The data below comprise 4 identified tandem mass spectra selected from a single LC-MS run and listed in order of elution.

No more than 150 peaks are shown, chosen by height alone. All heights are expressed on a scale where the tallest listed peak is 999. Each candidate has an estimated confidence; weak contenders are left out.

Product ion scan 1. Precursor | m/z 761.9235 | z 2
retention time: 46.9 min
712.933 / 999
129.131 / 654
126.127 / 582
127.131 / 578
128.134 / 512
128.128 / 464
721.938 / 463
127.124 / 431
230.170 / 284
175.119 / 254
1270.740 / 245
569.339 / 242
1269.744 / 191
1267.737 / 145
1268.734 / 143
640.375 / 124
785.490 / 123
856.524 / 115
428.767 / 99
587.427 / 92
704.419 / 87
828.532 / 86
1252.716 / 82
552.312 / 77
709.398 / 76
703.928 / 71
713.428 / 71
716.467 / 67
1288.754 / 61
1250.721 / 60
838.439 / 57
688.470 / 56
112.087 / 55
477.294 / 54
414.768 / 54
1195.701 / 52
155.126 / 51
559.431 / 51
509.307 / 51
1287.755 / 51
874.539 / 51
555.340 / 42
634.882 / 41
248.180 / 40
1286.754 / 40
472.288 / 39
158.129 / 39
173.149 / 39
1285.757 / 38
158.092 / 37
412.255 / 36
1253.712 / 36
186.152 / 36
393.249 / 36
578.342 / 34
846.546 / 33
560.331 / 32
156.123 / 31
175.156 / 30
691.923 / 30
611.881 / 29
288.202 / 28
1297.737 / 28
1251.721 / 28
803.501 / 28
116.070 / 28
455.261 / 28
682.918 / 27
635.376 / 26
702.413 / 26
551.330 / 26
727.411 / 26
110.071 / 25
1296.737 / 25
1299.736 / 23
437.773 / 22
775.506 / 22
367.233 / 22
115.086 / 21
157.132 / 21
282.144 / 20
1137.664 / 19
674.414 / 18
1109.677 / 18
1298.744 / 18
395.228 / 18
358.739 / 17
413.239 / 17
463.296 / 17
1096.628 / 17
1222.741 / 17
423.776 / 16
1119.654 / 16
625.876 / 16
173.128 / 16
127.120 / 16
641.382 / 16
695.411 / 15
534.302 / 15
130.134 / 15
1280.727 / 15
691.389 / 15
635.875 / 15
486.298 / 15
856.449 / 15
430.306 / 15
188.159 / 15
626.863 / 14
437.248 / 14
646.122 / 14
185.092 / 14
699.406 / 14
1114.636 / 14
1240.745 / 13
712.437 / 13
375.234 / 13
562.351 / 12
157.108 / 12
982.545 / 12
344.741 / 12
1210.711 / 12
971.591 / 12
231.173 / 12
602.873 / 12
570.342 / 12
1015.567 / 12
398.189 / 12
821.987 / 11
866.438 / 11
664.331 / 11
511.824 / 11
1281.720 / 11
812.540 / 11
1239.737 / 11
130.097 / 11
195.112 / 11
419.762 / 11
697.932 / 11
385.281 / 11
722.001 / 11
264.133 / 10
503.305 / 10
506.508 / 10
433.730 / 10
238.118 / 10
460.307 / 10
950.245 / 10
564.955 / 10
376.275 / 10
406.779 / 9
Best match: [TMT6plex]-K[TMT6plex]ES[Phospho]APPSLR - 0.99
Peak annotations: {"712.933": "prec-H3PO4^2", "129.131": "reporter ion", "126.127": "reporter ion", "127.131": "reporter ion", "128.134": "reporter ion", "128.128": "reporter ion", "127.124": "reporter ion", "230.170": "cleaved tag", "175.119": "y1", "569.339": "y5", "640.375": "y6", "785.490": "b3-H3PO4", "856.524": "b4-H3PO4", "428.767": "b4-H3PO4^2", "587.427": "b1", "552.312": "y5-NH3", "709.398": "y7-H3PO4", "713.428": "prec-H3PO4^2 M+1", "716.467": "b2", "838.439": "y8-H3PO4", "688.470": "a2", "112.087": "imm. R-NH3", "477.294": "b5-H3PO4^2", "559.431": "a1", "472.288": "y4", "158.092": "y1-NH3", "288.202": "y2", "455.261": "y4-NH3", "551.330": "y5-H2O", "282.144": "internal PPS", "1137.664": "b7-H3PO4", "395.228": "internal PPSL", "625.876": "b8-H3PO4^2", "127.120": "reporter ion", "641.382": "y6 M+1", "130.134": "reporter ion", "185.092": "internal PS", "375.234": "y3", "157.108": "y1-H2O", "231.173": "cleaved tag M+1", "570.342": "y5 M+1", "866.438": "b3-NH3", "195.112": "internal PP", "264.133": "internal PPS-H2O"}

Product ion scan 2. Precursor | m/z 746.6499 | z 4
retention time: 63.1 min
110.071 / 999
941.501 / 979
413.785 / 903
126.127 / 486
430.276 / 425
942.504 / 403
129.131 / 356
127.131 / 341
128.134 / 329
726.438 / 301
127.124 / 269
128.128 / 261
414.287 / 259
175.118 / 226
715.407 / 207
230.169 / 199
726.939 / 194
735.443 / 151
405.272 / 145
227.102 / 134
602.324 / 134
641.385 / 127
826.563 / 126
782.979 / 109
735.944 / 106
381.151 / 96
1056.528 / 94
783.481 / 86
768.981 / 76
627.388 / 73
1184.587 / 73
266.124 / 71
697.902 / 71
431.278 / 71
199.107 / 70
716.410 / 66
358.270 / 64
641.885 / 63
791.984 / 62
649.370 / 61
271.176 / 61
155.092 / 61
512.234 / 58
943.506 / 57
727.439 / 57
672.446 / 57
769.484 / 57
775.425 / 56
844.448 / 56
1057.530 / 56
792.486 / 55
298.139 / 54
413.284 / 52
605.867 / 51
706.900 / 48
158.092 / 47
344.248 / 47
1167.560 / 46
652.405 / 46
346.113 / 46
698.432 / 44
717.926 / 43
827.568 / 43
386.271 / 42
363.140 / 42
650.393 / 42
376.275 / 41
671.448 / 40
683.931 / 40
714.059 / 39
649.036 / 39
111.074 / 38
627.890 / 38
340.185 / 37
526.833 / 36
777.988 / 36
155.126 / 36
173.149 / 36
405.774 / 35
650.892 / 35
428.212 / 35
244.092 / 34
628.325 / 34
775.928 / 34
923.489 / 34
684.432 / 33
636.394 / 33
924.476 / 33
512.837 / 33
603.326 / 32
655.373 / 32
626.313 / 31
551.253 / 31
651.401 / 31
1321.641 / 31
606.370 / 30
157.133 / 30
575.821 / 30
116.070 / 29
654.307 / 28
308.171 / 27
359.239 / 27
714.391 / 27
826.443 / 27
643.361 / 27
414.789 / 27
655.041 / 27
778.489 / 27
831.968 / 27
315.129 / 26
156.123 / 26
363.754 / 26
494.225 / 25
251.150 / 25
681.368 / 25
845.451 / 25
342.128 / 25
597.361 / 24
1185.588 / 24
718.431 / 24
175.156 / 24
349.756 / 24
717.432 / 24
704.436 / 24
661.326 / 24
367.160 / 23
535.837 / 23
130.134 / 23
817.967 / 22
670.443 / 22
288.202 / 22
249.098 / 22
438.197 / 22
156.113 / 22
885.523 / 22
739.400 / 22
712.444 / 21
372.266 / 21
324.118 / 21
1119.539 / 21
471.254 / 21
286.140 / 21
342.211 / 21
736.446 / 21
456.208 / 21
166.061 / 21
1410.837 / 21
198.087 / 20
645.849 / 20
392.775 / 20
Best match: [TMT6plex]-RK[TMT6plex]T[Phospho]PEASAIGLHQDPELGDAALR - 0.99
Peak annotations: {"110.071": "imm. H", "941.501": "y9", "413.785": "b3-H3PO4^2", "126.127": "reporter ion", "430.276": "y4", "942.504": "y9 M+1", "129.131": "reporter ion", "127.131": "reporter ion", "128.134": "reporter ion", "726.438": "b10-H3PO4^2", "127.124": "reporter ion", "128.128": "reporter ion", "414.287": "b3-H3PO4^2 M+1", "175.118": "y1", "715.407": "y7", "230.169": "cleaved tag", "726.939": "b10-H3PO4^2 M+1", "227.102": "internal PE", "602.324": "y6", "641.385": "b8-H3PO4^2", "826.563": "b3-H3PO4", "782.979": "b11-H3PO4^2", "381.151": "internal HQD", "1056.528": "y10", "783.481": "b11-H3PO4^2 M+1", "1184.587": "y11", "266.124": "internal HQ", "431.278": "y4 M+1", "199.107": "internal PE-CO", "716.410": "y7 M+1", "641.885": "b8-H3PO4^2 M+1", "271.176": "y2-NH3", "512.234": "internal PELGD", "943.506": "y9 M+2", "727.439": "b10-H3PO4^2 M+2", "775.425": "b10^2", "844.448": "y8", "1057.530": "y10 M+1", "298.139": "internal PEA", "605.867": "b7-H3PO4^2", "158.092": "y1-NH3", "1167.560": "y11-NH3", "827.568": "b3-H3PO4 M+1", "386.271": "b1", "111.074": "imm. H M+1", "340.185": "internal PEL", "526.833": "b5-H3PO4^2", "244.092": "internal QD", "775.928": "b10^2 M+1", "923.489": "y9-H2O", "924.476": "y9-NH3", "603.326": "y6 M+1", "1321.641": "y12", "606.370": "b7-H3PO4^2 M+1", "575.821": "b5^2", "308.171": "internal GLH", "359.239": "y3", "826.443": "y8-H2O", "414.789": "b3-H3PO4^2 M+2", "831.968": "b11^2", "315.129": "internal GDAA", "363.754": "b2-NH3^2", "251.150": "internal LH", "681.368": "b8-H2O^2", "845.451": "y8 M+1", "342.128": "internal DPE", "1185.588": "y11 M+1", "661.326": "y12^2", "130.134": "reporter ion", "288.202": "y2", "372.266": "b2^2", "324.118": "internal DPE-H2O", "471.254": "y9^2", "286.140": "internal LGD", "342.211": "y3-NH3", "456.208": "internal PEASA", "645.849": "b7-H2O^2"}

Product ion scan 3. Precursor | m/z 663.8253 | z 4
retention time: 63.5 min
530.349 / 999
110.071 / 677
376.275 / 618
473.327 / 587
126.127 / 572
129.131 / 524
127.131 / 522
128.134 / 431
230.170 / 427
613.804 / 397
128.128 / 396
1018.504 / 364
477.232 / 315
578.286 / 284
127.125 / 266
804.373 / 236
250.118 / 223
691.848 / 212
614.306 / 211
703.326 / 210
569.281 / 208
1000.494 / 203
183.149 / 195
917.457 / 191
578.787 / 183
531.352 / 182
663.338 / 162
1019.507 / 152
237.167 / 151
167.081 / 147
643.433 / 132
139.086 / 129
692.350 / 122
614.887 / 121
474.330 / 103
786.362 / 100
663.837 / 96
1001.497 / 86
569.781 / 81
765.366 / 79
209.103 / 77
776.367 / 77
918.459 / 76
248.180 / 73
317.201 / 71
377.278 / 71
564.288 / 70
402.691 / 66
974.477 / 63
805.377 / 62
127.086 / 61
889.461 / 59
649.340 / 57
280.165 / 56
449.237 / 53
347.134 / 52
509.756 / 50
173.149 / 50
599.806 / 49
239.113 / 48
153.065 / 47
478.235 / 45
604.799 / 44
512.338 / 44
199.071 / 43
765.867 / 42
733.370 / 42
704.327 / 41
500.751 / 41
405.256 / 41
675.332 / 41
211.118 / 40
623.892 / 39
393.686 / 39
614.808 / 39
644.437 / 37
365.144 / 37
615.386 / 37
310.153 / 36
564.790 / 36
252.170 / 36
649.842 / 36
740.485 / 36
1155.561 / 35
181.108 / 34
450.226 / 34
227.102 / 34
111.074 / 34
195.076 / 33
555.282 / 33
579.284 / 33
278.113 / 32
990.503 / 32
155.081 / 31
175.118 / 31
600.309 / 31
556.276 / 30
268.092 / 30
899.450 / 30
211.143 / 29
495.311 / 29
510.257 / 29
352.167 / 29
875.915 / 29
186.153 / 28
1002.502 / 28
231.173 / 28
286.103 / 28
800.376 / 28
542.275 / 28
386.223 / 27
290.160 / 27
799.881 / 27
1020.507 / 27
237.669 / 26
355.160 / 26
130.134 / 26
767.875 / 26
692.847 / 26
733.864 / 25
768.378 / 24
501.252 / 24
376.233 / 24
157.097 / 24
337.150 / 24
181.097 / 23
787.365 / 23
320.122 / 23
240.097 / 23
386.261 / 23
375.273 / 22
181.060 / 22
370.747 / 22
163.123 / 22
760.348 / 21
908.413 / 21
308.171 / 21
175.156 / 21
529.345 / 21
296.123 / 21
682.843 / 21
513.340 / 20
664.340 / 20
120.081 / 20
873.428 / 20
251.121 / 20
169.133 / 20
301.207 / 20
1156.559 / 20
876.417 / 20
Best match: [TMT6plex]-SC[Carbamidomethyl]PETLTHAVGM[Oxidation]SES[Phospho]PIGPK[TMT6plex] - 0.95
Peak annotations: {"530.349": "y3", "110.071": "imm. H", "376.275": "y1", "473.327": "y2", "126.127": "reporter ion", "129.131": "reporter ion", "127.131": "reporter ion", "128.134": "reporter ion", "230.170": "cleaved tag", "613.804": "b9^2", "128.128": "reporter ion", "1018.504": "b7", "477.232": "b2", "578.286": "b8^2", "127.125": "reporter ion", "804.373": "b5", "691.848": "b11^2", "614.306": "b9^2 M+1", "703.326": "b4", "569.281": "b8-H2O^2", "1000.494": "b7-H2O", "183.149": "internal PI-CO", "917.457": "b6", "578.787": "b8^2 M+1", "531.352": "y3 M+1", "1019.507": "b7 M+1", "237.167": "y2^2", "643.433": "y4", "692.350": "b11^2 M+1", "474.330": "y2 M+1", "786.362": "b5-H2O", "1001.497": "b7-H2O M+1", "569.781": "b8-H2O^2 M+1", "765.366": "b12^2", "209.103": "internal HA", "918.459": "b6 M+1", "317.201": "b1", "377.278": "y1 M+1", "805.377": "b5 M+1", "127.086": "internal GP-CO", "889.461": "a6", "449.237": "a2", "509.756": "y7-H2O^2", "239.113": "internal TH", "478.235": "b2 M+1", "604.799": "b9-H2O^2", "512.338": "y3-H2O", "765.867": "b12^2 M+1", "704.327": "b4 M+1", "405.256": "y6-H3PO4^2", "675.332": "a4", "211.118": "internal TH-CO", "614.808": "b9^2 M+2", "644.437": "y4 M+1", "310.153": "internal THA", "740.485": "y5", "1155.561": "b8", "181.108": "internal HA-CO", "227.102": "internal PE", "111.074": "imm. H M+1", "579.284": "b8^2 M+2", "990.503": "a7", "155.081": "internal GP", "556.276": "b3-H2O", "899.450": "b6-H2O", "211.143": "internal PI", "510.257": "y7-H2O^2 M+1", "1002.502": "b7-H2O M+2", "231.173": "cleaved tag M+1", "800.376": "b13-H2O^2 M+1", "799.881": "b13-H2O^2", "1020.507": "b7 M+2", "237.669": "y2^2 M+1", "130.134": "reporter ion", "692.847": "b11^2 M+2", "157.097": "internal VG", "787.365": "b5-H2O M+1", "370.747": "y5^2", "308.171": "internal HAV", "682.843": "b11-H2O^2", "513.340": "y3-H2O M+1", "1156.559": "b8 M+1"}

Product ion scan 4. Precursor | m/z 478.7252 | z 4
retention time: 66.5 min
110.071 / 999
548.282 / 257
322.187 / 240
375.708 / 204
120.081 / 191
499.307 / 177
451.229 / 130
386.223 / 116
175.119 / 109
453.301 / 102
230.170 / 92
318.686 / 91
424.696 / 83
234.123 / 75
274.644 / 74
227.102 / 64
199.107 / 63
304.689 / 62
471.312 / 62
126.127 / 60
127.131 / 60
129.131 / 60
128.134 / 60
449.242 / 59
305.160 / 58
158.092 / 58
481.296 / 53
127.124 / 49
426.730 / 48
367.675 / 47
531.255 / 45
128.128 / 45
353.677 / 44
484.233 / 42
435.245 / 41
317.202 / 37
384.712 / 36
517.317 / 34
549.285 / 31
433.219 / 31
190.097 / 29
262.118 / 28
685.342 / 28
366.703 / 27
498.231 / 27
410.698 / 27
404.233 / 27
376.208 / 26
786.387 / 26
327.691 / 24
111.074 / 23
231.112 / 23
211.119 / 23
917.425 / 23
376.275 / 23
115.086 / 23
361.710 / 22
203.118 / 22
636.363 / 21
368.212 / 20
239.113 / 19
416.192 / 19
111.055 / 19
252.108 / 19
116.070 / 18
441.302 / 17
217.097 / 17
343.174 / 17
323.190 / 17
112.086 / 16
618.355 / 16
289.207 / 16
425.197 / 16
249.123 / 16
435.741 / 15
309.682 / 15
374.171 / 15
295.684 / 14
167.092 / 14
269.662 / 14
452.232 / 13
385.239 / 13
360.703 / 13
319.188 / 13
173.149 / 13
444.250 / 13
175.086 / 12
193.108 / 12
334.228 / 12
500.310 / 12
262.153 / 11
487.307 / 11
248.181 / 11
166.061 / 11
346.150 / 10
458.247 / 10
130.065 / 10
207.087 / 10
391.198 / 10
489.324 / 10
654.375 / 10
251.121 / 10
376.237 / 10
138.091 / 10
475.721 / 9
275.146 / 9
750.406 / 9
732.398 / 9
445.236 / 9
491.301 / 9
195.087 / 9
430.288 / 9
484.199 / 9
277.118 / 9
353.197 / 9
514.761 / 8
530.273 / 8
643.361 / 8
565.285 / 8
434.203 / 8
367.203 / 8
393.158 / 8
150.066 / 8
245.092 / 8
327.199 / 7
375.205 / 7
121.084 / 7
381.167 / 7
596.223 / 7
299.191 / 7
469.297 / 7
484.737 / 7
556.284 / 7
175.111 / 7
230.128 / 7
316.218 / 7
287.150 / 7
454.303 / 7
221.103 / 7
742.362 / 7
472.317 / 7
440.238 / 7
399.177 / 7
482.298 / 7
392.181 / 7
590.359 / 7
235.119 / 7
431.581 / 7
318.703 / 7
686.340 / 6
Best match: [TMT6plex]-SS[Phospho]IHNFMTHPEFR - 0.90; or [TMT6plex]-S[Phospho]SIHNFMTHPEFR - 0.10
Localization is not certain.
Peak annotations, assuming the first: {"110.071": "imm. H", "548.282": "y4", "322.187": "y2", "375.708": "b5-H3PO4^2", "120.081": "imm. F", "499.307": "b3-H3PO4", "451.229": "y3", "386.223": "b2-H3PO4", "175.119": "y1", "230.170": "cleaved tag", "318.686": "b4-H3PO4^2", "424.696": "b5^2", "234.123": "internal NF-CO", "274.644": "y4^2", "227.102": "internal PE", "199.107": "internal PE-CO", "126.127": "reporter ion", "127.131": "reporter ion", "129.131": "reporter ion", "128.134": "reporter ion", "449.242": "b6-H3PO4^2", "305.160": "y2-NH3", "158.092": "y1-NH3", "127.124": "reporter ion", "367.675": "b4^2", "531.255": "y4-NH3", "128.128": "reporter ion", "317.202": "b1", "549.285": "y4 M+1", "433.219": "y3-H2O", "262.118": "internal NF", "685.342": "y5", "498.231": "b6^2", "376.208": "b5-H3PO4^2 M+1", "786.387": "y6", "111.074": "imm. H M+1", "211.119": "internal TH-CO", "917.425": "y7", "636.363": "b4-H3PO4", "239.113": "internal TH", "252.108": "internal HN", "343.174": "y5^2", "323.190": "y2 M+1", "112.086": "imm. R-NH3", "289.207": "a1", "425.197": "b5^2 M+1", "249.123": "internal EF-CO", "374.171": "internal PEF", "452.232": "y3 M+1", "319.188": "b4-H3PO4^2 M+1", "500.310": "b3-H3PO4 M+1", "275.146": "y4^2 M+1", "750.406": "b5-H3PO4", "484.199": "b2", "277.118": "internal EF", "514.761": "b7-H3PO4^2", "530.273": "y4-H2O", "565.285": "b8-H3PO4^2", "434.203": "y3-NH3", "393.158": "internal NFM", "121.084": "imm. F M+1", "221.103": "internal TH-H2O", "399.177": "internal HNF", "235.119": "internal HP", "686.340": "y5 M+1"}

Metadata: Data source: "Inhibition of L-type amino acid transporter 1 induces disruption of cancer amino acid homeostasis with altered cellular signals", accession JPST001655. Organism: Homo sapiens. Phosphoproteomics of three human biliary tract cancer cell lines treated briefly with the LAT1 inhibitor JPH203 versus untreated controls. Cells were treated for 15 or 30 minutes to find immediate phosphorylation signaling changes. The sample: material: biliary tract cancer cells; strain: KKU-100; time: 15 min; extract: Fe(III)-IMAC phosphopeptide enrichment. The protease used was trypsin. The data come from Q Exactive.